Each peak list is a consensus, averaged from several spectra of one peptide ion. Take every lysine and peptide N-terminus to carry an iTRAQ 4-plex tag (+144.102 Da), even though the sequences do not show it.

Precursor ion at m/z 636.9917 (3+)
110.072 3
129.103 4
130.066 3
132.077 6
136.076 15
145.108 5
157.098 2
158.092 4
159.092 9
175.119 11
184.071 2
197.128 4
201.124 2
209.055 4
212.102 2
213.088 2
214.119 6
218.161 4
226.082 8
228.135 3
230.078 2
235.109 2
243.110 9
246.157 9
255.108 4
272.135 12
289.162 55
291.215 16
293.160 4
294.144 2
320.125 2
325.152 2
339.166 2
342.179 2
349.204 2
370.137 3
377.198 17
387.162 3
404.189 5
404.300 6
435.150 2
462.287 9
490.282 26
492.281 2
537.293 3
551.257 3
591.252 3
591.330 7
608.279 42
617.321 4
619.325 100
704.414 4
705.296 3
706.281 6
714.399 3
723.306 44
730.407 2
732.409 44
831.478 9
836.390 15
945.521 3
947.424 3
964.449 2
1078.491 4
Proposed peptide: TMLEIVNQLDGFDNR (very strong)
Modified residues: only the fixed ones | Chemical formula: C79[13C]3H133N22[15N]O27S | Intensity explained: 80%
Assignments: tag ion = 145.108, y1-NH3+ = 158.092, y1+ = 175.119, internal VN = 214.119, a1+ = 218.161, internal DN = 230.078, internal NQ = 243.110, b1+ = 246.157, y2-NH3+ = 272.135, y2+ = 289.162, internal DGF = 320.125, internal VNQ = 342.179, a2+ = 349.204, b2+ = 377.198, y3-NH3+ = 387.162, y3+ = 404.189, internal DGFD = 435.150, a3+ = 462.287, b3+ = 490.282, y4+ = 551.257, y5-NH3+ = 591.252, a4+ = 591.330, y5+ = 608.279, b4+ = 619.325, a5+ = 704.414, y6-H2O+ = 705.296, y6-NH3+ = 706.281, b5-H2O+ = 714.399, y6+ = 723.306, b5+ = 732.409, b6+ = 831.478, y7+ = 836.390, b7+ = 945.521, y8-NH3+ = 947.424, y8+ = 964.449, y9+ = 1078.491

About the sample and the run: This sample is of Plasmodium falciparum origin. Tandem mass spectra were obtained by HCD.